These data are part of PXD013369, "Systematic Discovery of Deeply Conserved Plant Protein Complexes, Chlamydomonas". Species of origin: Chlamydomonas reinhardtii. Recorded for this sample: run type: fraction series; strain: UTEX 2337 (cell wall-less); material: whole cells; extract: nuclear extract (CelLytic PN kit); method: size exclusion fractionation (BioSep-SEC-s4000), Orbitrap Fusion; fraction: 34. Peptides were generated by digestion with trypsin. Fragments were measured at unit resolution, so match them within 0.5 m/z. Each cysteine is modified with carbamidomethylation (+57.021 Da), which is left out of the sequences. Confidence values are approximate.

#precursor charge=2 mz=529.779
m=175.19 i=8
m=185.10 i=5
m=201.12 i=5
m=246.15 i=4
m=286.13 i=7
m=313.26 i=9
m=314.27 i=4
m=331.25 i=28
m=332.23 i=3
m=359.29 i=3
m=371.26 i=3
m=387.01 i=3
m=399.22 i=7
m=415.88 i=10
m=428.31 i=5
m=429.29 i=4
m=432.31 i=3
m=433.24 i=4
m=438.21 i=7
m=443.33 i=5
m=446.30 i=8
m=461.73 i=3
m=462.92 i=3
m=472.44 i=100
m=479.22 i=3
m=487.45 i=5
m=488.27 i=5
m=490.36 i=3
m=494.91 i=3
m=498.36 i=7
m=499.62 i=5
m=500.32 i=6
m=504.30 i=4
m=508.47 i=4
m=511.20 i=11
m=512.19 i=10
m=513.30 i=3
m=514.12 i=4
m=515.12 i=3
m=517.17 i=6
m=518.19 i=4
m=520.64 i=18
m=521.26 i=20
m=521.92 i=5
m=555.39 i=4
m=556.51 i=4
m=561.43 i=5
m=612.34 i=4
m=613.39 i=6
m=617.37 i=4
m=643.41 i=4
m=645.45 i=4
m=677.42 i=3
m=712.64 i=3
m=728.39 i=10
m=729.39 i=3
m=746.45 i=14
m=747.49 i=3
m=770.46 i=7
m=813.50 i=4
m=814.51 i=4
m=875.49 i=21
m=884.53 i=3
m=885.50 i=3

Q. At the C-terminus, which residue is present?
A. The residue is arginine (R).

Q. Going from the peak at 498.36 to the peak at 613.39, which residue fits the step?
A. The separation is 115.03, consistent with aspartate (D) at residue mass 115.03.

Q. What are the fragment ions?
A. 175.19 (y1), 331.25 (y2), 446.30 (y3), 415.88 (y7²⁺), 472.44 (y8²⁺), 286.13 (b3), 399.22 (b4), 498.36 (b5), 613.39 (b6), 728.39 (b7), 884.53 (b8), 313.26 (y2-H2O), 428.31 (y3-H2O), 813.50 (y7-NH3), 201.12 (a2), 371.26 (a4), 520.64 (p-H2O²⁺), 729.39 (b7+i)

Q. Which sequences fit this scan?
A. DIGLVDDRR - 99%